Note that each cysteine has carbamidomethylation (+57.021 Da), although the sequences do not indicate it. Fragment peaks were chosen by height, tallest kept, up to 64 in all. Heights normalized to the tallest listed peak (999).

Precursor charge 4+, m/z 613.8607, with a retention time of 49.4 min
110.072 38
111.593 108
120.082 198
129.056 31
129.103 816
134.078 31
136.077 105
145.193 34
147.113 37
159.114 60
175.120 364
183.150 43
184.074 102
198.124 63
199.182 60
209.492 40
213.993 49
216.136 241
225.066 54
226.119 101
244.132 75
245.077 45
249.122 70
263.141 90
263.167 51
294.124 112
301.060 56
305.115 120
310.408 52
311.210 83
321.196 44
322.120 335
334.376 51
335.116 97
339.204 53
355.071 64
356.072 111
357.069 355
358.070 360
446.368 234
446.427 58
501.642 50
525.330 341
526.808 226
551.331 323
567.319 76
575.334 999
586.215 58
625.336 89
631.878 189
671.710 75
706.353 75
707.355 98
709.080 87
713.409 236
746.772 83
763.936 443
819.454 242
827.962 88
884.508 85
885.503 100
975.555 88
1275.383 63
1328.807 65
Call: SKLLDKLQTYLPPSVMLPPRR (confidence 99%)
Mods: none
Intensity explained: 41%
Bond coverage: 10 of 20
Residues the ladder does not order: S1-K2, L3-K6, P13-L17, P18-R20
Ions assigned:
175.120: y1
525.330: y4
263.167: y4^2+
526.808: y9^2+
575.334: y10^2+
631.878: y11^2+
713.409: y12^2+
763.936: y13^2+
827.962: y14^2+
884.508: y15^2+
216.136: b2
819.454: y14-NH3^2+
198.124: b2-H2O
311.210: b3-H2O
244.132: DK internal
136.077: imm Y

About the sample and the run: The specimen is from Homo sapiens. The proteins were cleaved with trypsin. Peptide fragmentation: HCD.